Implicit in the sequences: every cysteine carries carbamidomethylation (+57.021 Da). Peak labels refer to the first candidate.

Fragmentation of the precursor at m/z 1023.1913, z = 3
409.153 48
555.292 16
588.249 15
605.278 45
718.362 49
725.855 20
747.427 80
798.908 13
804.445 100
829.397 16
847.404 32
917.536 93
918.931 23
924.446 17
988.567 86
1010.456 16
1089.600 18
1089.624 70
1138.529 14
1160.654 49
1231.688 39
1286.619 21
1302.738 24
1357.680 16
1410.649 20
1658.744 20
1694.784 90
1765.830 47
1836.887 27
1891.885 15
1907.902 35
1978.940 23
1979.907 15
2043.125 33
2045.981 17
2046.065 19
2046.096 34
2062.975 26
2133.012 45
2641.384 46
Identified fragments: 747.427 y7; 804.445 y8 +G; 917.536 y9 +I; 988.567 y10 +A; 1089.624 y11 +T; 1160.654 y12 +A; 1231.688 y13 +A; 1302.738 y14 +A; 409.153 b3 +MNY; 605.278 b5 +PV; 718.362 b6 +I; 847.404 b7 +E; 1010.456 b8 +Y; 1138.529 b9 +Q; 1410.649 b12 +TNG; 1694.784 b15 +ANV; 1765.830 b16 +A; 1836.887 b17 +A; 1907.902 b18 +A; 1978.940 b19 +A; 2641.384 y27-H2O; 588.249 b5-NH3; 829.397 b7-H2O; 2062.975 b20-NH3; 2133.012 b21-H2O
Sequence: MNYPVIEYQTNGANVAAAATAIGGDLLTTK (prob. 99%)
PTMs: none
Formula: C134H215N35O45S
Calculated mass: 3066.5332 Da
Precursor error: +6.1 ppm
Explained intensity: 79%
Backbone bonds with an ion: 16 of 29
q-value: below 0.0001
Protein: SusD/RagB family nutrient-binding outer membrane lipoprotein (D1632_16905, A0A3M7L8W0)
Organism: Chryseobacterium nematophagum
Order not fixed by the main ion series: M1-Y3, P4-V5, T10-G12, A13-V15, G24-K30

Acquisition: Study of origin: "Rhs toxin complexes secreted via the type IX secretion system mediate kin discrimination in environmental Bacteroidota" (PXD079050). Species: Chryseobacterium nematophagum. Recorded for this sample: material: culture supernatant (secreted proteins); time: overnight culture; extract: TCA precipitation. Cleavage enzyme: trypsin. Measured on timsTOF HT.